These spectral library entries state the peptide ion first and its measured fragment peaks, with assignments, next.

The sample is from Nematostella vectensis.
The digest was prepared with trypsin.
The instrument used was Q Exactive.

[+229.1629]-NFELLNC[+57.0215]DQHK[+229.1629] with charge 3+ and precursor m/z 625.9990
```
101.071 15 <immonium Q>
102.055 15 <immonium E>
110.071 63 <immonium H>
120.081 23 <immonium F>
132.076 8
133.043 23 <immonium C(cam)>
136.075 6
156.076 6
175.118 8
176.159 10
184.071 4
188.159 8
221.103 9
228.133 6 <internal LN>
230.169 86 <whole tag>
249.097 8
275.080 7 <internal NC[+57.0215]>
312.177 6
312.194 20
330.269 4
344.212 16 <b1>
376.274 100 <y1>
386.259 4
390.107 6 <internal NC[+57.0215]D>
458.279 5
463.284 5 <a2>
473.327 28
491.280 21 <b2>
513.333 97 <y2>
572.329 4
592.327 9 <a3>
620.321 5 <b3>
624.364 68 <y3-NH3>
641.391 14 <y3>
687.348 20
705.410 10 <a4>
713.448 5
732.404 5
733.405 94 <b4>
756.418 14 <y4>
773.383 5
784.485 5
815.405 13
846.488 37 <b5>
859.474 20
916.447 18 <y5>
960.532 19 <b6>
962.472 7
996.438 5
1013.466 7 <y6-NH3>
1030.489 17 <y6>
1120.558 5 <b7>
1143.574 5 <y7>
1172.695 6
1189.721 23
1218.563 4 <b8-NH3>
1235.589 13 <b8>
1403.701 5
1418.789 6
1531.880 8
1561.808 5
1700.932 5
1718.942 42
1858.948 96
```
Confidence: 99%